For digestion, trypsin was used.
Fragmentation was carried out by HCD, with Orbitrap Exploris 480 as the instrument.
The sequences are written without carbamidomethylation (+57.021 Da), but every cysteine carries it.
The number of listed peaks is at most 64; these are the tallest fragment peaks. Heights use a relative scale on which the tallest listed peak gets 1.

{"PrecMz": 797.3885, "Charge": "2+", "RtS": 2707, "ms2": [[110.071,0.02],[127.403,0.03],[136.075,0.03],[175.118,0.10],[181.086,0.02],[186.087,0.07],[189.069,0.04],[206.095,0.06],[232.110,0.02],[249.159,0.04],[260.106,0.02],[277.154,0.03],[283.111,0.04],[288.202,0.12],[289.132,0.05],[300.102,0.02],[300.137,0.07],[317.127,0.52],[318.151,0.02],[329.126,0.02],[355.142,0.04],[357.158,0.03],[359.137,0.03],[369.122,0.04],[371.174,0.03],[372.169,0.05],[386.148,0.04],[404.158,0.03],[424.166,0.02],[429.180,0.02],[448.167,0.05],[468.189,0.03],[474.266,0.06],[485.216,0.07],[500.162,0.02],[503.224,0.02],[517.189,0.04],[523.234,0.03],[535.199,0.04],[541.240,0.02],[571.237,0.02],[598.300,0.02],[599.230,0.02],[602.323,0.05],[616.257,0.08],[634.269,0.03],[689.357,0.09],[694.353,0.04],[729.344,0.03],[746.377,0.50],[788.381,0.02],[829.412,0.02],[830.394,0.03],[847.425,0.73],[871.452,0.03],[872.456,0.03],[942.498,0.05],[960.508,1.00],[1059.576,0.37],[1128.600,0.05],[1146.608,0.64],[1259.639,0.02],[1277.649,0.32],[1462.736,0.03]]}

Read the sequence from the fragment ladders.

With a charge of 2+, the precursor at m/z 797.3885 amounts to 1592.762 Da as a neutral molecule.

We read the y series from the C-terminus, starting from water plus a proton (19.018):
y1 175.118: +156.100 = R
y2 288.202: +113.084 = L/I
y ion 474.266: +186.064 = a gap (could be W, or A + D, or E + G, in either order)
y ion 602.323: +128.057 = Q
y ion 689.357: +87.034 = S
y ion 746.377: +57.020 = G
y ion 847.425: +101.048 = T
y ion 960.508: +113.083 = L/I
y ion 1059.576: +99.068 = V
y ion 1146.608: +87.032 = S
y ion 1277.649: +131.041 = M
y ion 1462.736: +185.087 = a gap (could be A + N, or G + Q, in either order)
The last y ion falls 131.03 short of MH+, which corresponds to M

b series read N-terminus first; origin at a proton (1.007):
b2 189.069: +188.062 = a gap (could be G + M, or S + T, in either order)
b3 317.127: +128.058 = Q
b4 448.167: +131.040 = M
b5 535.199: +87.032 = S
b6 634.269: +99.070 = V

From b 189.069, y 1462.736 and the neutral mass: 57.03 = G

Partial sequence: MGQMSVLTGSQ[gap 186.064]LR. L = Leu or Ile.

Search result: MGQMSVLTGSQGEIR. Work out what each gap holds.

Gap 186.064 -> GE (186.064)
The whole peptide comes to 1592.765 Da, against 1592.762 measured.

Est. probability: 99%
Fragment matches:
175.118	y1
186.087	internal-GQ
189.069	b2
232.110	internal-QM-CO
260.106	internal-QM
288.202	y2
289.132	a3
300.102	b3-NH3
317.127	b3
404.158	internal-GQMS
448.167	b4
474.266	y4
517.189	b5-H2O
535.199	b5
602.323	y5
616.257	b6-H2O
634.269	b6
689.357	y6
694.353	y13-H2O 2+
729.344	b7-H2O
746.377	y7
788.381	precursor-H2O 2+
829.412	y8-H2O
830.394	b8-H2O
847.425	y8
942.498	y9-H2O
960.508	y9
1059.576	y10
1128.600	y11-H2O
1146.608	y11
1259.639	y12-H2O
1277.649	y12
1462.736	y14